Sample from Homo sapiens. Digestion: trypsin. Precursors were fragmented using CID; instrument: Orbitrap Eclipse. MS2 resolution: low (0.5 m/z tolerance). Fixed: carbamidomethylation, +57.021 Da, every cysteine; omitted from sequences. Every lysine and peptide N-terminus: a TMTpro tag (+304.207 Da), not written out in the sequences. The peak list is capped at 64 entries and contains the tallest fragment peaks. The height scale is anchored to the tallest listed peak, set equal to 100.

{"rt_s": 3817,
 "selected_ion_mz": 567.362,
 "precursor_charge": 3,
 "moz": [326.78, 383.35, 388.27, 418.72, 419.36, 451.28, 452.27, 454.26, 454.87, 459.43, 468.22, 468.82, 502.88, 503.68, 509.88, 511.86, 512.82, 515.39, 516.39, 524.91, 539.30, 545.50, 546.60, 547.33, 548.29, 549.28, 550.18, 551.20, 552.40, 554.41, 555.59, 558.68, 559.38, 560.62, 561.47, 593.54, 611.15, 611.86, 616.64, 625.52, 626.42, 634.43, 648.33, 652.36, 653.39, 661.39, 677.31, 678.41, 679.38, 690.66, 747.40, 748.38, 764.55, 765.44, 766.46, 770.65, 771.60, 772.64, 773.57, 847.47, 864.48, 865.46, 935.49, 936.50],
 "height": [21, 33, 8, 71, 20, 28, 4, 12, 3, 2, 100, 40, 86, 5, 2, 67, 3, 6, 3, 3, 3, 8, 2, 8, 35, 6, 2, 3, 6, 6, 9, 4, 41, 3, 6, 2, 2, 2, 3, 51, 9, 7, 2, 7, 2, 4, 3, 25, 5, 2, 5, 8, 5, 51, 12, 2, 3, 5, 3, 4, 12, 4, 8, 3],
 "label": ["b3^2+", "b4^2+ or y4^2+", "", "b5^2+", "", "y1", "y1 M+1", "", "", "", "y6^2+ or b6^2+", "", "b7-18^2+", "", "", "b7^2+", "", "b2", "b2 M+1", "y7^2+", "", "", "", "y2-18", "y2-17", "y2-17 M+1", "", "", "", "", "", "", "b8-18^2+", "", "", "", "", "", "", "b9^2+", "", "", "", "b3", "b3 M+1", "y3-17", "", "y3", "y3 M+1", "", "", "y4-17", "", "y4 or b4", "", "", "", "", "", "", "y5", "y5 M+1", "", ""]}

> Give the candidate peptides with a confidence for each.
PLHLAVSLNK 99%

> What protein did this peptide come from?
S-arrestin (SAG, P10523), residues 206 to 215.

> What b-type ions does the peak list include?
b2, b3, b5, b7 and b9.

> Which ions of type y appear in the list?
y1, y3, y5 and y7.

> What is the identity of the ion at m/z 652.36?
Ion b3 is the peak at m/z 652.36: the first 3 residues (PLH), charge 1+.